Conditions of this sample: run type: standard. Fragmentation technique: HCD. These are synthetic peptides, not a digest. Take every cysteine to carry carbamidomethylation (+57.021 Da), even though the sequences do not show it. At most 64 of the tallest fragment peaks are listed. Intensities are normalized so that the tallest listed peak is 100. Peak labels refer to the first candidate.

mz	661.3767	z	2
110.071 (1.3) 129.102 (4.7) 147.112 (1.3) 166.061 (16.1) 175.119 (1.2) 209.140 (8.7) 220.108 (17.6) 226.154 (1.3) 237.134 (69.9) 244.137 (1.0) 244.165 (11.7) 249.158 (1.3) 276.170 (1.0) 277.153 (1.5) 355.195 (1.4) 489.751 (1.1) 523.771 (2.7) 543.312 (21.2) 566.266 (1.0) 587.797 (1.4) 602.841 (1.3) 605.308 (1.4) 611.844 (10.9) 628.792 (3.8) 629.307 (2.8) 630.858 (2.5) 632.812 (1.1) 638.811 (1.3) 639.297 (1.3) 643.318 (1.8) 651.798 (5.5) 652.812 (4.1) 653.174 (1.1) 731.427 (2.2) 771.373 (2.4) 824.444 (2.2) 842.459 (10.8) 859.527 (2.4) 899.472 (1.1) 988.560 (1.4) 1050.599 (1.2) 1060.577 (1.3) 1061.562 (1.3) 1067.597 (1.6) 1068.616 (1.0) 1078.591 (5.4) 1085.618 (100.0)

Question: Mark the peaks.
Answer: 1085.618 = y10; 237.134 = b2; 543.312 = y10^2; 244.165 = y2; 611.844 = y11^2; 209.140 = a2; 1078.591 = b10; 129.102 = y1-H2O; 859.527 = y8; 731.427 = y7; 1067.597 = y10-H2O; 988.560 = y9; 355.195 = int(PEK); 147.112 = y1; 1061.562 = b10-NH3; 602.841 = y11-H2O^2; 110.071 = immonium H; 1060.577 = b10-H2O; 226.154 = y2-H2O; 1050.599 = a10

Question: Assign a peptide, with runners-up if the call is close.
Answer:
1. VHPEKSLSSLPK [high]

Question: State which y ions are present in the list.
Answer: y1, y2, y7, y8, y9, y10 and y11.

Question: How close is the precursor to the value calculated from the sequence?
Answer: Calculation gives m/z 661.3774, hence an error of -1.0 ppm.

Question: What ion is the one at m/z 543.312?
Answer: The peak at m/z 543.312 is assigned to y10^2, which represents the last 10 residues (PEKSLSSLPK), charge 2+.

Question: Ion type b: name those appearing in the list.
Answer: b2 and b10.